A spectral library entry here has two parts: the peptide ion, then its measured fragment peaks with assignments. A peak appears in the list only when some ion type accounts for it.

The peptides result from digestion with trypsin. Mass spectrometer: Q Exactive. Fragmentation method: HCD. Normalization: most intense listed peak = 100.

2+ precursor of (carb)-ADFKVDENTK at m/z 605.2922
- 84.045,7 [imm E-H2O]
- 84.081,46 [imm K-NH3]
- 87.056,8 [a_1]
- 101.108,2 [imm K]
- 102.055,3 [imm E]
- 115.051,17 [b_1]
- 120.081,61 [imm F]
- 129.102,100 [y_1-H2O]
- 130.086,20 [y_1-NH3]
- 147.113,28 [y_1]
- 198.088,3 [internal-NT-H2O]
- 216.098,4 [internal-NT]
- 226.082,5 [internal-EN-H2O]
- 230.078,15 [b_2]
- 230.150,3 [y_2-H2O]
- 244.093,6 [internal-EN]
- 248.161,11 [y_2]
- 276.171,9 [internal-FK]
- 349.151,3 [a_3]
- 362.203,5 [y_3]
- 377.146,2 [b_3]
- 408.710,3 [y_7-NH3++]
- 417.222,9 [y_7++]
- 473.236,4 [y_4-H2O]
- 490.757,11 [y_8++]
- 491.249,7 [y_4]
- 548.272,4 [y_9++]
- 548.775,5 [y_9++ isotope]
- 596.779,3 [parent-NH3++]
- 687.330,2 [y_6-H2O]
- 705.342,18 [y_6]
- 833.439,6 [y_7]
Probability: 0.90